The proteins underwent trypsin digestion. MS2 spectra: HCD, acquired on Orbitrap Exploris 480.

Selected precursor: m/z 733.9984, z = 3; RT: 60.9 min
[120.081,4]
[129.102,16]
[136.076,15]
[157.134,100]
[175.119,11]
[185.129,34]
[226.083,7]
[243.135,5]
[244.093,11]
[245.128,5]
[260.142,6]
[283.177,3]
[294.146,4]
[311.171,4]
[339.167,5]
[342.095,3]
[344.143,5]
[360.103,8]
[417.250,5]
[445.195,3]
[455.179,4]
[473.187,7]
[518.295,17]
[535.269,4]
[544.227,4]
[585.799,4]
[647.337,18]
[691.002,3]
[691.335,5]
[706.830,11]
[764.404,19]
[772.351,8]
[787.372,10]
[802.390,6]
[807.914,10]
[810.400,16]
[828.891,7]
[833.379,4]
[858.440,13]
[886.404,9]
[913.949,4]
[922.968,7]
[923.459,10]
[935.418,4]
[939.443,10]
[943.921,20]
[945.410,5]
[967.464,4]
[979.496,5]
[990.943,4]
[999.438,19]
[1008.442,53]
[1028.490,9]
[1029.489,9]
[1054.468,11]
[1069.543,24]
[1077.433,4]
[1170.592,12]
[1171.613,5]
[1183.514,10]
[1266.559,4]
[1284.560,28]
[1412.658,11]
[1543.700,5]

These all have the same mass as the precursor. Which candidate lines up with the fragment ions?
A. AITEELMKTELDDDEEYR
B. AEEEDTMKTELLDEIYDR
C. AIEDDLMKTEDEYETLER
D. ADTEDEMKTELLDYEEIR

C; AIEDDLMKTEDEYETLER.

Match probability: 90%
Fragment matches: 136.08 (imm Y), 157.13 (a2), 175.12 (y1), 185.13 (b2), 243.14 (internal-IE), 260.14 (internal-MK), 342.10 (internal-EDD-H2O), 344.14 (internal-DDL), 360.10 (internal-EDD), 417.25 (y3), 473.19 (internal-IEDD), 518.30 (y4), 544.23 (b5), 647.34 (y5), 706.83 (y11++), 772.35 (y12++), 810.40 (y6), 828.89 (y13++), 886.40 (y14++), 935.42 (y15-NH3++), 939.44 (y7), 943.92 (y15++), 999.44 (y16-H2O++), 1008.44 (y16++), 1054.47 (y8), 1183.51 (y9), 1266.56 (y10-H2O), 1284.56 (y10), 1412.66 (y11), 1543.70 (y12)